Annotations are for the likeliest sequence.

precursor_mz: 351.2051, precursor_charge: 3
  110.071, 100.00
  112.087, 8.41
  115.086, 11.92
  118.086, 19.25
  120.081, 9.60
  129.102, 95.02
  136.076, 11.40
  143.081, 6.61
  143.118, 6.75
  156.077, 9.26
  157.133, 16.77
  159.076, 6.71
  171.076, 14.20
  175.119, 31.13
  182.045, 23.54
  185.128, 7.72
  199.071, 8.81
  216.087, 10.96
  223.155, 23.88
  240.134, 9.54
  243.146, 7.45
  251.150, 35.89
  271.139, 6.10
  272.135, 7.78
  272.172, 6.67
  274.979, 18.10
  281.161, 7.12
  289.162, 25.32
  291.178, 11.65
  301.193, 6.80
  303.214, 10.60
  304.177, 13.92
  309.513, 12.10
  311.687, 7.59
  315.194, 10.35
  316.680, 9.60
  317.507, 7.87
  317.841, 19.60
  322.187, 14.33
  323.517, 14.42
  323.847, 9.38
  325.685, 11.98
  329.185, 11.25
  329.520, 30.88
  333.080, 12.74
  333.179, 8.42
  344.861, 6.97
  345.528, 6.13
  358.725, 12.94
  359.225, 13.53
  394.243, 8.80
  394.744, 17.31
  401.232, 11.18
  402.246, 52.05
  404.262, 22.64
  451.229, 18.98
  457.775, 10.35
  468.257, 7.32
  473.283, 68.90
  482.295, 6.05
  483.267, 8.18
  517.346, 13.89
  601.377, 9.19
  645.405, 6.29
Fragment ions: 175.119 is y1; 289.162 is y2; 402.246 is y3; 473.283 is y4; 601.377 is y5; 301.193 is y5^2+; 401.232 is y7^2+; 457.775 is y8^2+; 251.150 is b2; 322.187 is b3; 451.229 is b4; 325.685 is b6^2+; 272.135 is y2-NH3; 304.177 is b3-H2O; 281.161 is b5-H2O^2+; 316.680 is b6-H2O^2+; 223.155 is a2; 345.528 is precursor-NH3^3+; 157.133 is internal-LA-CO; 185.128 is internal-LA; 110.071 is immonium H; 112.087 is immonium R-NH3
Possible identities: {"HLAEKALNR": "99%"}
Modifications: none | Formula: C45H78N16O13 | Monoisotopic mass: 1050.5934 Da | Precursor error: +0.0 ppm | Explained intensity: 46% | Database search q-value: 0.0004 | From protein: YLP motif-containing protein 1 (YLPM1, P49750) | Taxon: Homo sapiens | Observed mass: 1050.593 Da

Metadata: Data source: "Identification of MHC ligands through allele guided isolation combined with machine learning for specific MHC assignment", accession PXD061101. Sampled organism(s): Homo sapiens. There was no protease digestion in this experiment. The measurements used Q Exactive as the mass spectrometer and HCD for fragmentation.